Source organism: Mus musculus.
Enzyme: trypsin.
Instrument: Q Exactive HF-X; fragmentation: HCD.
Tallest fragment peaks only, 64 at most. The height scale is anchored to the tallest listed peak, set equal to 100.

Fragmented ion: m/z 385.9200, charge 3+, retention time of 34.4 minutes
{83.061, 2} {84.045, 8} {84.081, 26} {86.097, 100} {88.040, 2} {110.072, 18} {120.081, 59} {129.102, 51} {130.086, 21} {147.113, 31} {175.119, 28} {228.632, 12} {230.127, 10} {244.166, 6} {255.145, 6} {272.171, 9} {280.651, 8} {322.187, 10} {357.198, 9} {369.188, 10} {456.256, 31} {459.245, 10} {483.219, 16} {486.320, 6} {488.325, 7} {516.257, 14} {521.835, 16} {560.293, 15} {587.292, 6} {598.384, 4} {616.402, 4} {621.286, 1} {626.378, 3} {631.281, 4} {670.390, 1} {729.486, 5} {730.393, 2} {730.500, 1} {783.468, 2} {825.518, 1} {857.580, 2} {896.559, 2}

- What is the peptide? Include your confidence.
  LANKLKDIIK
Posterior probability: 0.99
Other contenders: none found

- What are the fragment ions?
  K-NH3 immonium (84.08), L/I immonium (86.10), D immonium (88.04), y1-H2O (129.10), y1-NH3 (130.09), y1 (147.11), y8^2+ (486.32), y9^2+ (521.84), y5 (616.40), y6 (729.49), b7 (783.47), y7 (857.58), b8 (896.56)

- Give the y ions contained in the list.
  y1, y5, y6, y7, y8 and y9.

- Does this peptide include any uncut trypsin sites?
  Yes; the enzyme missed 2, after K4 and K6.